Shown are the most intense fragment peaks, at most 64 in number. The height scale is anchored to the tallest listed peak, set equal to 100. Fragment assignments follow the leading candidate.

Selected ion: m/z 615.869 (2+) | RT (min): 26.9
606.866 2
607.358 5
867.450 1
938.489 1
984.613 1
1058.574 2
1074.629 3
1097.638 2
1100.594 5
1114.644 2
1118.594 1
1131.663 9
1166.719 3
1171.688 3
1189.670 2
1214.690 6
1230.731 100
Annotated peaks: 1074.629 = y9; 984.613 = b8; 606.866 = prec-H2O^2+; 607.358 = prec-NH3^2+; 1230.731 = prec
Candidate: RPKYLLGREV
Confidence in the match: 0.60
Not ruled out: anything else - 0.40

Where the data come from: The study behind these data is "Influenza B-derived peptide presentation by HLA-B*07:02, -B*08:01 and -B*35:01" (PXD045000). The origin of the sample is Homo sapiens. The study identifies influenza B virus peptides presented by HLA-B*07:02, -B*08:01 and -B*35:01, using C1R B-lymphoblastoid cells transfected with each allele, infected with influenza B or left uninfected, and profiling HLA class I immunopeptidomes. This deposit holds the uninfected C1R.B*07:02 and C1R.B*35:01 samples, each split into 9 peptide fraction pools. Recorded for this sample: strain: C1R.B*07:02; material: B-lymphoblastoid cells; genotype: transfected with HLA-B*07:02; treatment: uninfected; extract: HLA class I peptides immunopurified with W6/32 antibody; fraction: pool 6. Enzyme field: none; sample not digested. The instrument was Q Exactive.